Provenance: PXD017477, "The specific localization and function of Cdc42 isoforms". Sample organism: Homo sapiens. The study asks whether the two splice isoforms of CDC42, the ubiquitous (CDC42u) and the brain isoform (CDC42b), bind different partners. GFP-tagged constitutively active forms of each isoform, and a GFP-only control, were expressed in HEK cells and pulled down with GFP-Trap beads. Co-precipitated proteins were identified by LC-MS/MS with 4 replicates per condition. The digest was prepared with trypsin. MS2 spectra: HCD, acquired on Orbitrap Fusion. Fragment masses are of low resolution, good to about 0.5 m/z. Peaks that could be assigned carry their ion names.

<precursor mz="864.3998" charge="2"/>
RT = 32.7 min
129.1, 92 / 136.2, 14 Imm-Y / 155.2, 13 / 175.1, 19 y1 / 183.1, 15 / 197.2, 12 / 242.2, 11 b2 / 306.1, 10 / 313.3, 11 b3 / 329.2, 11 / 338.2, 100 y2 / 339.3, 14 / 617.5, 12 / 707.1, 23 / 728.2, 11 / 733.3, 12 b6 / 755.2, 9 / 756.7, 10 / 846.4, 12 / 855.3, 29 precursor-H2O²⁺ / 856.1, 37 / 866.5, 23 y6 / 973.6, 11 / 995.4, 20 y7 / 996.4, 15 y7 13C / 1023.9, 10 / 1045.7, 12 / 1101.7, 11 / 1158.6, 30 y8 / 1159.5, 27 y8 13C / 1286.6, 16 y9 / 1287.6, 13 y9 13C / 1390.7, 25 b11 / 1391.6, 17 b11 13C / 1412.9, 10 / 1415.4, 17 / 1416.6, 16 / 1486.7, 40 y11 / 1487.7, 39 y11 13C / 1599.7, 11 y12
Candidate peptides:
1. KIAEQYESYYDYR (prob. 99%)
Modified residues: none
Theoretical neutral mass: 1726.7839 Da
Matched intensity: 56%
Bonds covered: 9 of 12
Organism: Homo sapiens
Neutral mass: 1726.785 Da
Order not fixed by the main ion series: S8-D11